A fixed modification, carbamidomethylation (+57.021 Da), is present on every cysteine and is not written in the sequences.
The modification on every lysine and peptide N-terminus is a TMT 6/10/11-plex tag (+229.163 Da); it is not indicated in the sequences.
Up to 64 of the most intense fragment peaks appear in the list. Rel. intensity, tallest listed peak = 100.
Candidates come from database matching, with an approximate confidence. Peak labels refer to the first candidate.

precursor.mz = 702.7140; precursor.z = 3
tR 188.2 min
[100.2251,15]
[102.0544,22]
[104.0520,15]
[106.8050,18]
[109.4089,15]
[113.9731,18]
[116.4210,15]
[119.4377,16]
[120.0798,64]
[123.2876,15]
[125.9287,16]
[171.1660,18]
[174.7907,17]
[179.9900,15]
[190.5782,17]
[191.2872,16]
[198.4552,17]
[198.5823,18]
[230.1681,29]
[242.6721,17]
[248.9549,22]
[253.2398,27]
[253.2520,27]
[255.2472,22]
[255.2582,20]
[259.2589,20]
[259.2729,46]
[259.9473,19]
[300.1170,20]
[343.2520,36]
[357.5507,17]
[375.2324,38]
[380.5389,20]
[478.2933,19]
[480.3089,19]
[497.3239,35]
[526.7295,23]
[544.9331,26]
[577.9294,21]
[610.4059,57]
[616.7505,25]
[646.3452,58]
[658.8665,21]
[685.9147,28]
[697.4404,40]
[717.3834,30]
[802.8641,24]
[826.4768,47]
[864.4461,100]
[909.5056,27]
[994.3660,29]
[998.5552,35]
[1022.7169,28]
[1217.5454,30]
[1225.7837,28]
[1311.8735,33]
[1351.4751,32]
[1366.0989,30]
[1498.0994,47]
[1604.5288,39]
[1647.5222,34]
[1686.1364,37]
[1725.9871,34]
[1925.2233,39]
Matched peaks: y8 at 864.4461, immonium F at 120.0798, y6 at 646.3452, b4 at 610.4059, b6 at 826.4768, b5 at 697.4404, y3 at 375.2324, b1 at 343.2520, b8 at 998.5552, b3 at 497.3239, y7 at 717.3834, intact tag at 230.1681, b7-H2O at 909.5056, immonium E at 102.0544, immonium M at 104.0520
Possible sequences:
  LPGISETAMIFAGVDVTR [99%]
Chemical formula: C91[13C]4H157N22[15N]O28S; Theoretical neutral mass: 2105.1394 Da; Error: -9.1 ppm; Share of listed intensity explained: 35%; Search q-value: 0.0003; From protein: Succinate dehydrogenase (Ubiquinone) flavoprotein subunit (MGAL_10B018239, A0A8B6D2H6); Organism: Mytilus galloprovincialis; Measured neutral mass: 2105.120 Da; Residues the ladder does not order: P2-G3, T7-A8, M9-I10, G13-D15, V16-R18

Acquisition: This sample is of Mytilus galloprovincialis origin. Experimental condition: material: oocytes; multiplexed conditions: seawater control, DMSO 1.5 M, ethylene glycol 1.5 M, each cryoprotectant with flash freezing or monitored slow freezing; fraction: 7. Proteolysis was carried out with trypsin. Data acquired on LTQ Orbitrap Elite.